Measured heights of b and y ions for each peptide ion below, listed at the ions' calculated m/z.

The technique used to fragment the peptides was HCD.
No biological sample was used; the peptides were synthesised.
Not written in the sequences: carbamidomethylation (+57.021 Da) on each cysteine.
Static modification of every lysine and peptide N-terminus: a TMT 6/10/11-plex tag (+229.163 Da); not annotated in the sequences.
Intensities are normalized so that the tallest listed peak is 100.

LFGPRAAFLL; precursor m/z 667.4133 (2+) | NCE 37
#1 545.324; 100 [b8++]
#2 601.866; 95 [b9++]
#3 991.572; 95 [y9]
#4 343.254; 75 [b1]
#5 400.753; 43 [b5++]
#6 490.323; 39 [b2]
#7 844.504; 38 [y8]
#8 547.344; 32 [b3]
#9 471.790; 30 [b7++]
#10 245.186; 26 [y2]
#11 1089.641; 20 [b8]
#12 787.482; 12 [y7]
#13 132.102; 10 [y1]
#14 436.271; 9 [b6++]
#15 644.397; 7 [b4]
#16 942.572; 7 [b7]
#17 1202.725; 5 [b9]
#18 800.498; 2 [b5]
#19 871.535; 1 [b6]

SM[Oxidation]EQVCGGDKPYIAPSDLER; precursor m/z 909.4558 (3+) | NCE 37
#1 759.430; 100 [y11++]
#2 417.246; 69 [y3]
#3 1160.595; 61 [y10]
#4 175.119; 51 [y1]
#5 787.394; 37 [y7]
#6 716.357; 35 [y6]
#7 900.479; 20 [y8]
#8 317.202; 18 [b1]
#9 953.980; 12 [y15++]
#10 873.965; 10 [y14++]
#11 1063.542; 10 [y9]
#12 721.339; 8 [b4]
#13 783.886; 8 [b10++]
#14 845.454; 8 [y13++]
#15 913.945; 8 [b12++]
#16 1003.514; 8 [y16++]
#17 1209.508; 8 [b9]
#18 970.487; 6 [b13++]
#19 1006.005; 6 [b14++]
#20 1067.544; 6 [y17++]
#21 1132.065; 6 [y18++]
#22 1517.853; 6 [y11]
#23 304.162; 4 [y2]
#24 532.273; 4 [y4]
#25 593.280; 4 [b3]
#26 816.943; 4 [y12++]
#27 820.407; 4 [b5]
#28 1155.561; 4 [b17++]
#29 464.238; 2 [b2]
#30 832.413; 2 [b11++]
#31 1276.624; 2 [b19++]

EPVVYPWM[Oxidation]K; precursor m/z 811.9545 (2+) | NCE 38
#1 359.213; 100 [b1]
#2 654.402; 49 [b4]
#3 555.334; 36 [b3]
#4 817.466; 34 [b5]
#5 376.276; 21 [y1]
#6 806.443; 19 [y4]
#7 456.266; 14 [b2]
#8 523.311; 5 [y2]
#9 969.507; 5 [y5]
#10 403.725; 3 [y4++]
#11 1264.696; 3 [y8]
#12 584.325; 2 [y7++]
#13 1100.598; 2 [b7]
#14 485.257; 1 [y5++]
#15 709.390; 1 [y3]
#16 914.518; 1 [b6]
#17 1068.575; 1 [y6]